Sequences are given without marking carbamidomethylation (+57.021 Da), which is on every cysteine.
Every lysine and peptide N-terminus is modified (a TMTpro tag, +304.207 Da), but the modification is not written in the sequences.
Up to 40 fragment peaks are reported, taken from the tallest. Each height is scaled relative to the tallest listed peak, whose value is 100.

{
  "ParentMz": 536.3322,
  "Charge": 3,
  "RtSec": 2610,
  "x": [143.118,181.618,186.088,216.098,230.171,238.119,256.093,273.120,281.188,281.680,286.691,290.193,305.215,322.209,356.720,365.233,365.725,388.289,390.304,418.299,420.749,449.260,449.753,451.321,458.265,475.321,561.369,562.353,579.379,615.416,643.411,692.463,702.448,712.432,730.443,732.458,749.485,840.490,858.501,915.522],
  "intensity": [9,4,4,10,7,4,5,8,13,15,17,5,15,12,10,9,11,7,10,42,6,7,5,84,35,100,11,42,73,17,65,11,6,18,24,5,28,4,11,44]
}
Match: IGPASQGLQK, 0.99
Modifications: only the fixed ones; Formula: C59[13C]14H125N15[15N]4O20; Theoretical neutral mass: 1605.9699 Da; Error: +3.0 ppm; Share of listed intensity explained: 80%; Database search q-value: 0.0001
Interpreted peaks: 451.321 y(1) | 579.379 y(2) | 290.193 y(2)++ | 692.463 y(3) | 749.485 y(4) | 418.299 b(1) | 475.321 b(2) | 643.411 b(4) | 730.443 b(5) | 858.501 b(6) | 915.522 b(7) | 561.369 y(2)-H2O | 562.353 y(2)-NH3 | 281.680 y(2)-NH3++ | 732.458 y(4)-NH3 | 712.432 b(5)-H2O | 840.490 b(6)-H2O | 390.304 a(1) | 615.416 a(4) | 702.448 a(5) | 186.088 internal QG | 216.098 internal SQ | 273.120 internal SQG | 305.215 intact tag

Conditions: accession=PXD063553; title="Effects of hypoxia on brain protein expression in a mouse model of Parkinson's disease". This sample is of Mus musculus origin. Sample details: strain: C57BL/6J; material: substantia nigra; extract: phosphopeptide enrichment (Fe-NTA); method: TMTpro multiplex, Orbitrap LC-MS/MS; mixed conditions: alpha-synuclein monomer or preformed fibril injection, normoxia (21% oxygen) or hypoxia (11% oxygen). Proteins were proteolysed with trypsin. The data were collected using HCD fragmentation.